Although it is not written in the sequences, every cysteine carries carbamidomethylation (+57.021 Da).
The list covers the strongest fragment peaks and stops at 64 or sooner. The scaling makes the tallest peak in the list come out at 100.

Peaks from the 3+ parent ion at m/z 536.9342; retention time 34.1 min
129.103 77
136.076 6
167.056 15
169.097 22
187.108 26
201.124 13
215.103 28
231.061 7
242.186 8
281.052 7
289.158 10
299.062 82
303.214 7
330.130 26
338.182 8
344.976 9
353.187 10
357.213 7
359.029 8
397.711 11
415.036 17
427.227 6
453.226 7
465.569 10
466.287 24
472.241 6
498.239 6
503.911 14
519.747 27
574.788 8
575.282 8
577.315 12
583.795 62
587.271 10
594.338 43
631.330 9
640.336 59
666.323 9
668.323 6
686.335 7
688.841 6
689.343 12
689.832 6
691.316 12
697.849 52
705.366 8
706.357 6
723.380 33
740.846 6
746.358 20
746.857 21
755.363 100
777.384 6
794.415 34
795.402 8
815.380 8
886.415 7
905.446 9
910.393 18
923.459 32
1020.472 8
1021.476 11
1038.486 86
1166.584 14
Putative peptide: VDDLKDEAEQYRK
Confidence: very strong, 99%
Next best: none close
Modified residues: none
Monoisotopic mass: 1607.7791 Da
Mass error: +1.0 ppm
Share of listed intensity explained: 77%
Bonds covered: 10 of 12
Organism: Homo sapiens
Residues whose order the peaks leave open: Q10-Y11, R12-K13
Identified fragments: 129.103 is y1-H2O, 136.076 is imm Y, 187.108 is a2, 215.103 is b2, 231.061 is int. DD, 242.186 is int. LK, 289.158 is y4-NH3++, 303.214 is y2, 330.130 is b3, 353.187 is y5-H2O++, 357.213 is int. DLK, 397.711 is y6++, 427.227 is y10+++, 453.226 is y7-H2O++, 465.569 is y11+++, 472.241 is int. DDLK, 503.911 is y12+++, 519.747 is y8++, 574.788 is y9-H2O++, 575.282 is y9-NH3++, 577.315 is y4-NH3, 583.795 is y9++, 594.338 is y4, 631.330 is y10-H2O++, 640.336 is y10++, 668.323 is b6-H2O, 686.335 is b6, 688.841 is y11-H2O++, 689.343 is y11-NH3++, 697.849 is y11++, 705.366 is y5-H2O, 706.357 is y5-NH3, 723.380 is y5, 746.358 is y12-H2O++, 746.857 is y12-NH3++, 755.363 is y12++, 777.384 is y6-NH3, 794.415 is y6, 815.380 is b7, 886.415 is b8, 905.446 is y7-H2O, 923.459 is y7, 1020.472 is y8-H2O, 1038.486 is y8, 1166.584 is y9

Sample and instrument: Sampled organism(s): Homo sapiens. Which fragmentation method? HCD.